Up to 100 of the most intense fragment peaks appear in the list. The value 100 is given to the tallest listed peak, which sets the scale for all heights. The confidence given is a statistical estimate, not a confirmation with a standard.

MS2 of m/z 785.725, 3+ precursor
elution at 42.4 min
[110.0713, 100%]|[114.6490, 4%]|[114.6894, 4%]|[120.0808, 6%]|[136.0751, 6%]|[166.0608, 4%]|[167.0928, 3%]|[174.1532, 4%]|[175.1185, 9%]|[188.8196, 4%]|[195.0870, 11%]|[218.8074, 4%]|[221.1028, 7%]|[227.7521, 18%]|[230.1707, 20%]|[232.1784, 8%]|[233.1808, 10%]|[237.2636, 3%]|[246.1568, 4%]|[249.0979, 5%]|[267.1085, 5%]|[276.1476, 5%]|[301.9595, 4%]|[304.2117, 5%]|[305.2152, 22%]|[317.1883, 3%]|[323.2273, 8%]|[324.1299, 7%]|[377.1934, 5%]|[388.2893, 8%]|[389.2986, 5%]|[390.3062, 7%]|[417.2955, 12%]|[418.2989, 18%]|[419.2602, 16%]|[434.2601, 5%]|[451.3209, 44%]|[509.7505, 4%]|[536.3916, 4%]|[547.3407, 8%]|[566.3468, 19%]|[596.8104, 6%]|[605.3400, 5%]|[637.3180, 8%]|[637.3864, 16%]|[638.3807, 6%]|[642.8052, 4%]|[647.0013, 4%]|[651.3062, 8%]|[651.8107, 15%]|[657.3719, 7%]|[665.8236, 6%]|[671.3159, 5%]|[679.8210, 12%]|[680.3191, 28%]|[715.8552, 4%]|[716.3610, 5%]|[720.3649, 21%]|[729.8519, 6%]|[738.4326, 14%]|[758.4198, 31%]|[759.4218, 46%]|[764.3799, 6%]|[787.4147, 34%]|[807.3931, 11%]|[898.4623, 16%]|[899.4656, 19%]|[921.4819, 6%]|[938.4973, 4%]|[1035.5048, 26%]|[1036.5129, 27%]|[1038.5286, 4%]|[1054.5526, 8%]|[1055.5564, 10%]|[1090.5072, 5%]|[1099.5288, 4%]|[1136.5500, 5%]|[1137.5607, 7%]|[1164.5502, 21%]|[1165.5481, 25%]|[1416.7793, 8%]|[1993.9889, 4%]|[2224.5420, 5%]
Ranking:
1. [+304.2071]-NWDSLDEHGVC[+57.0215]TADK[+304.2071] (99%)
Modified residues: a TMTpro tag on the N-terminus, carbamidomethylation on C11 and a TMTpro tag on K15; Theoretical neutral mass: 2354.1458 Da; Explained intensity: 46%; From protein: Mitochondrial tRNA-specific 2-thiouridylase 1 (TRMU, O75648); Measured neutral mass: 2354.153 Da; Residues whose order the peaks leave open: L5-D6
Annotated peaks: 110.0713 = imm. H; 451.3209 = y1; 1036.5129 = b6 iso1; 1035.5048 = b6; 1165.5481 = b7 iso1; 305.2152 = whole tag; 720.3649 = b3; 1164.5502 = b7; 566.3468 = y2; 637.3864 = y3; 419.2602 = b1; 898.4623 = y5; 738.4326 = y4; 679.8210 = b9^2; 807.3931 = b4; 1055.5564 = y7 iso1; 651.3062 = b8^2; 1054.5526 = y7; 324.1299 = int. EHG; 1137.5607 = a7 iso1; 1136.5500 = a7; 605.3400 = b2

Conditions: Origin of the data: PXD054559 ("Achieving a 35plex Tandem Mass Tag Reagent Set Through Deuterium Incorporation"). Taxon: Homo sapiens. Experimental condition: material: cells. The digest was prepared with trypsin. The peptide ions were fragmented by HCD.